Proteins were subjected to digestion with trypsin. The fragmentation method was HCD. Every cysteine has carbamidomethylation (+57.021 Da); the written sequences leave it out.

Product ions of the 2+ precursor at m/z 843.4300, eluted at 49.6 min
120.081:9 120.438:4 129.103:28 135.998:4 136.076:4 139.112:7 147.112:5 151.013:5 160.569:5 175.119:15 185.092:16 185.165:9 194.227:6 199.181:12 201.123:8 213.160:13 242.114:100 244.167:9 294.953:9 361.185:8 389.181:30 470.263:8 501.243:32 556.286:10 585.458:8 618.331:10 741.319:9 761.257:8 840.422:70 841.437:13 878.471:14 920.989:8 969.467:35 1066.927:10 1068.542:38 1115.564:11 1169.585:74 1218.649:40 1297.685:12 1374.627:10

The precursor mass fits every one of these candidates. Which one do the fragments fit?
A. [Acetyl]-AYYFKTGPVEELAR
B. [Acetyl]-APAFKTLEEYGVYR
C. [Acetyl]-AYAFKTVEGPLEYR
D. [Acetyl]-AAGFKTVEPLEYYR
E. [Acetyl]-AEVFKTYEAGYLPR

The answer is D, [Acetyl]-AAGFKTVEPLEYYR. The matched b and y ions number 1 for A, 1 for B, 1 for C, 11 for D and 1 for E.

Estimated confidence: confident
Ions assigned: 175.119 [y1]; 501.243 [y3]; 840.422 [y6]; 969.467 [y7]; 1068.542 [y8]; 1169.585 [y9]; 1297.685 [y10]; 185.092 [b2]; 242.114 [b3]; 389.181 [b4]; 618.331 [b6]; 361.185 [a4]; 201.123 [internal-TV]; 120.081 [immonium F]; 136.076 [immonium Y]